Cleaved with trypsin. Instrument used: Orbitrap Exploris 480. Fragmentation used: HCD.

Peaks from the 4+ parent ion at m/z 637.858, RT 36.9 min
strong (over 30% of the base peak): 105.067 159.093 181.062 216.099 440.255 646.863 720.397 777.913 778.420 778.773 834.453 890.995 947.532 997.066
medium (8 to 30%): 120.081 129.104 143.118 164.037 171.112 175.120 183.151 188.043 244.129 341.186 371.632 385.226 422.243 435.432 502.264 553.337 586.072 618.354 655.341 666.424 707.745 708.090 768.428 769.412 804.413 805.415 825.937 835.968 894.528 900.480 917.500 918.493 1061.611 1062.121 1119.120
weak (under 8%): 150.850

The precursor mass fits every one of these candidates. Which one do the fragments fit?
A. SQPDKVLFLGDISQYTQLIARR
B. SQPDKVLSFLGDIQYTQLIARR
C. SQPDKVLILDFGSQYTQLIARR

SQPDKVLILDFGSQYTQLIARR, labeled C.

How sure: confident, 99%
What each peak is: 120.081 F immonium | 175.120 y1 | 216.099 b2 | 244.129 int(DK) | 341.186 int(PDK) | 385.226 y3-NH3 | 440.255 int(PDKV) | 553.337 int(PDKVL) | 618.354 y10++ | 646.863 y11++ | 655.341 b6 | 666.424 int(PDKVLI) | 707.745 y18+++ | 720.397 y12++ | 768.428 b7 | 777.913 y13++ | 778.420 y13++ iso1 | 825.937 y14-NH3++ | 834.453 y14++ | 890.995 y15++ | 947.532 y16++ | 997.066 y17++